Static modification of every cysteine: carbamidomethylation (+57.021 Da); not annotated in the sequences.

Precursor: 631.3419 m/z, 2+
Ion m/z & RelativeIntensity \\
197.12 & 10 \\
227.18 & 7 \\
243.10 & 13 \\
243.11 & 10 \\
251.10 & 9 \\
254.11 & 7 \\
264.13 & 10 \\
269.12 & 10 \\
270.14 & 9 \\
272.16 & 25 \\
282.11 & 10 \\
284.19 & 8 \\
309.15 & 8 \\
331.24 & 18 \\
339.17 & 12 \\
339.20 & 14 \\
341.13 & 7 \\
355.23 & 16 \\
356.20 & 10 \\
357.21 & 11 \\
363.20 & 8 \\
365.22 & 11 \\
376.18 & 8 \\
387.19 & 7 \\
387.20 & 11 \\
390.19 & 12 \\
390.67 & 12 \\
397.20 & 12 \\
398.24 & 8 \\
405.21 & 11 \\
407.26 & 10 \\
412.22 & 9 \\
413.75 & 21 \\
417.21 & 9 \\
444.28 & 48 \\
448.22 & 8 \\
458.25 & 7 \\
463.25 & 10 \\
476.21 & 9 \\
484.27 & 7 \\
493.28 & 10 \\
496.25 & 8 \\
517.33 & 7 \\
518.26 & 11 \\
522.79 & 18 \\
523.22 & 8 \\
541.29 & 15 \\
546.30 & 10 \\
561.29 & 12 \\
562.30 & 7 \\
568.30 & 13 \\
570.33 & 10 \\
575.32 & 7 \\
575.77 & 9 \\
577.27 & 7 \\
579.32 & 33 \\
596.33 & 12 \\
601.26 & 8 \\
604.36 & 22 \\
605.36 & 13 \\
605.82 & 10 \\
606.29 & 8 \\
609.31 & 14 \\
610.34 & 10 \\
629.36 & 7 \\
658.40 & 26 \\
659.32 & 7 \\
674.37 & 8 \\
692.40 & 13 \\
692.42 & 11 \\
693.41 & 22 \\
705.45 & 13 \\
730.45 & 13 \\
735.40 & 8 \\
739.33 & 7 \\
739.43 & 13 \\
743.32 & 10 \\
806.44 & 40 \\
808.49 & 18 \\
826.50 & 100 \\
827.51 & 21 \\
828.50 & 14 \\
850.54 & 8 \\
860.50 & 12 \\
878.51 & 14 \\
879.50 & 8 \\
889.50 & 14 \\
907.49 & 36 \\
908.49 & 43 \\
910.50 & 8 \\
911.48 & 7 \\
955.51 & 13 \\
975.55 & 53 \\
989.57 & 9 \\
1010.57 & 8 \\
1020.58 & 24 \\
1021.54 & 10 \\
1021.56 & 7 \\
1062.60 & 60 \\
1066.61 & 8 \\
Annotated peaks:
m/z 579.32: y4
m/z 692.42: y5
m/z 878.51: y7
m/z 975.55: y8
m/z 1062.60: y9
m/z 562.30: y4-NH3
m/z 860.50: y7-H2O
m/z 522.79: y9-H2O++
m/z 269.12: b3-H2O
Possible sequences:
- AQSPSVIQYLR (almost certain)
Formula: C56H92N16O17
Calculated monoisotopic mass: 1260.6826 Da
Backbone bonds with an ion: 5 of 10
Source protein: WD repeat- and FYVE domain-containing protein 4 (Wdfy4, E9Q2M9)
Position in protein: 250-260
Species: Mus musculus
Likely co-fragmented peptide: NQLTAMSSVLAK, 2+, precursor 631.84. Ions: b3 356.20, y5 517.33, y6 604.36, b6 659.32, y8 806.44, y9 907.49, y10 1020.58

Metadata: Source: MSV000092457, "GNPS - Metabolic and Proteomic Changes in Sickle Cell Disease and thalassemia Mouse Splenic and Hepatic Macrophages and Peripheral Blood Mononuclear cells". Material from Mus musculus was analysed. Sample details: material: spleen macrophages; health: beta-thalassemia; genotype: Hbbth3/+ (heterozygous beta1/beta2 globin deletion). Protein cleavage by trypsin. Data were collected on timsTOF Pro 2.